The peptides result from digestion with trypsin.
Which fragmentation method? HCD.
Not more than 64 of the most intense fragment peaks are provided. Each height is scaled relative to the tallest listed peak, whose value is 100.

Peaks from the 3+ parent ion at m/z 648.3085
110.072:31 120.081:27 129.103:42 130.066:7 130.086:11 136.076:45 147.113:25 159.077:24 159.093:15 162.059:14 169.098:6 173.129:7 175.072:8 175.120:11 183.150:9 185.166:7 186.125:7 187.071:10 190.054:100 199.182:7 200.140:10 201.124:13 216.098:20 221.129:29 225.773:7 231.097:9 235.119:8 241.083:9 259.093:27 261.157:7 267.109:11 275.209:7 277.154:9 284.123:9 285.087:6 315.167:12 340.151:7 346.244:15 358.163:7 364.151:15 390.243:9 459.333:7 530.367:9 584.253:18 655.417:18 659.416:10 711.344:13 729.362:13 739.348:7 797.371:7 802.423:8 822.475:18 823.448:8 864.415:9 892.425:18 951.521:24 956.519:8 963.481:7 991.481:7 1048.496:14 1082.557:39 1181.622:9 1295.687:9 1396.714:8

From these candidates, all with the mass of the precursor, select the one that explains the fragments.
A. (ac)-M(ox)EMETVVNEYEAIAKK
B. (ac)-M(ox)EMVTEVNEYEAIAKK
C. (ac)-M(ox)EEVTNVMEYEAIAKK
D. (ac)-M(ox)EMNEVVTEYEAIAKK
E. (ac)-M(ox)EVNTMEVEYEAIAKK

C = (ac)-M(ox)EEVTNVMEYEAIAKK.

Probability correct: 99%
Fragment assignments: [(147.113, "y1 +K"), (275.209, "y2 +K"), (346.244, "y3 +A"), (459.333, "y4 +I"), (530.367, "y5 +A"), (659.416, "y6 +E"), (822.475, "y7 +Y"), (951.521, "y8 +E"), (1082.557, "y9 +M"), (1181.622, "y10 +V"), (1295.687, "y11 +N"), (1396.714, "y12 +T"), (190.054, "b1 +(ac)-M(ox)"), (129.103, "y1-H2O"), (130.086, "y1-NH3"), (797.371, "b7-CH4SO"), (162.059, "a1"), (315.167, "VTN internal"), (340.151, "EEV-H2O internal"), (358.163, "EEV internal"), (364.151, "YEA internal"), (136.076, "immonium Y")]